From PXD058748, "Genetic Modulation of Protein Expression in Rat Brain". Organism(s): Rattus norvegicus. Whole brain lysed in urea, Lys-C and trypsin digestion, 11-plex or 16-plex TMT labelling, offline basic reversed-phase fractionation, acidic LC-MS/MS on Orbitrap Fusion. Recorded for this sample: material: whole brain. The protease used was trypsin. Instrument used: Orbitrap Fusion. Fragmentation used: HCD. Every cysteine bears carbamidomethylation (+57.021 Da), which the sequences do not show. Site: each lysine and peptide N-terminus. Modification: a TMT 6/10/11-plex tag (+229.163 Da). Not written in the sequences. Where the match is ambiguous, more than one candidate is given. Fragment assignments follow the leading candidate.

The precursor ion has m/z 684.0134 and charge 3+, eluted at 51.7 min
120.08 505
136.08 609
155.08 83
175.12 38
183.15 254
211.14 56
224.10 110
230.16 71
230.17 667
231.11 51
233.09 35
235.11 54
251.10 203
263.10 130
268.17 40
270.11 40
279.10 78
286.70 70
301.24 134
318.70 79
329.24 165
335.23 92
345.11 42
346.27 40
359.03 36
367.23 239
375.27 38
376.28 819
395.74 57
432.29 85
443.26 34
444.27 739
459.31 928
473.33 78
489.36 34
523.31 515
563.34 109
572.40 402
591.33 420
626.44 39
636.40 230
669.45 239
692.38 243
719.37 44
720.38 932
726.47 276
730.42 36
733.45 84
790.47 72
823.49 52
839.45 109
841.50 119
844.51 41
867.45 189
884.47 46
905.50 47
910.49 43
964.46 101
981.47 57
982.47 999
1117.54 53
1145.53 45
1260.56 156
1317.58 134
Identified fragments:
y1	376.28
y2	523.31
y3	636.40
y3^2+	318.70
y4	733.45
y4^2+	367.23
y5	790.47
y5^2+	395.74
y6	905.50
b1	329.24
b2	444.27
b3	591.33
b4	720.38
b5	867.45
b6	982.47
b7	1145.53
b8	1260.56
b9	1317.58
y2-CH4SO	459.31
y3-CH4SO	572.40
y3-CH4SO^2+	286.70
y4-CH4SO	669.45
y4-CH4SO^2+	335.23
y5-CH4SO	726.47
y6-CH4SO	841.50
b6-H2O	964.46
a1	301.24
a3	563.34
a4	692.38
a5	839.45
a7	1117.54
int. GP	155.08
int. PL-CO	183.15
int. PL	211.14
int. DF-CO	235.11
int. DY-CO	251.10
int. DF	263.10
int. GPL	268.17
int. DGP	270.11
int. DY	279.10
imm(F)	120.08
imm(Y)	136.08
tag ion	230.17
Matches:
1. VDFEFDYDGPLM(ox)K, 0.99
PTMs: oxidation on M12
Monoisotopic mass: 2049.0171 Da
Explained intensity: 92%
Source protein: 4-aminobutyrate aminotransferase, mitochondrial (Abat, P50554)
Measured neutral mass: 2049.018 Da